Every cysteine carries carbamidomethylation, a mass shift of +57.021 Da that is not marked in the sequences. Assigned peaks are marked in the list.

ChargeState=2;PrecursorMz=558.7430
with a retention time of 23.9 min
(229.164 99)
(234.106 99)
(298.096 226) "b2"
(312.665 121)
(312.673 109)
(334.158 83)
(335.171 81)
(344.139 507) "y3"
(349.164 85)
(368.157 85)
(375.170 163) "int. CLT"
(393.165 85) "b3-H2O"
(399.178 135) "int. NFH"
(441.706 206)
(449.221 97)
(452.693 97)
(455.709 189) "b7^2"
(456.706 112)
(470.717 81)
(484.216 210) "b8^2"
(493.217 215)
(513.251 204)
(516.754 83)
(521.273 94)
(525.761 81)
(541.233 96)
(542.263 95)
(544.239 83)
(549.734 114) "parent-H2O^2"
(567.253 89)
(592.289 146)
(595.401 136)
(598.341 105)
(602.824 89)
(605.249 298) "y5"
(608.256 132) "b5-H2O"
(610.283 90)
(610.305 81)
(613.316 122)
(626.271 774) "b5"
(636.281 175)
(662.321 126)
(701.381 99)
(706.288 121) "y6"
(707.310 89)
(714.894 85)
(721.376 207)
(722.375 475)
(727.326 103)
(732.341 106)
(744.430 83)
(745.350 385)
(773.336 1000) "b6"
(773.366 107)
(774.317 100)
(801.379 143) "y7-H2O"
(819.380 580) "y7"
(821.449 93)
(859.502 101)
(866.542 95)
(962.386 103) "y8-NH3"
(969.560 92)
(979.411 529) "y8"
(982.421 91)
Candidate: HCLTNFHGM
How sure: secure, 99%
Mods: only the fixed ones; Calculated mass: 1115.4641 Da; Precursor mass error: +6.6 ppm; Matched intensity: 48%; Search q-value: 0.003; Termini: one end was not made by the enzyme; Residues whose order the peaks leave open: none

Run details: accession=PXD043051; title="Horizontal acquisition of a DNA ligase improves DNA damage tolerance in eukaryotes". Sample organism: Adineta vaga. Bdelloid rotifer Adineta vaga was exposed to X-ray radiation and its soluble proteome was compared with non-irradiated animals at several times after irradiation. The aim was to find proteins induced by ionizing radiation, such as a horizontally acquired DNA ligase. Sample details: material: whole animal soluble protein extract. Protease: trypsin. The instrument was timsTOF Pro.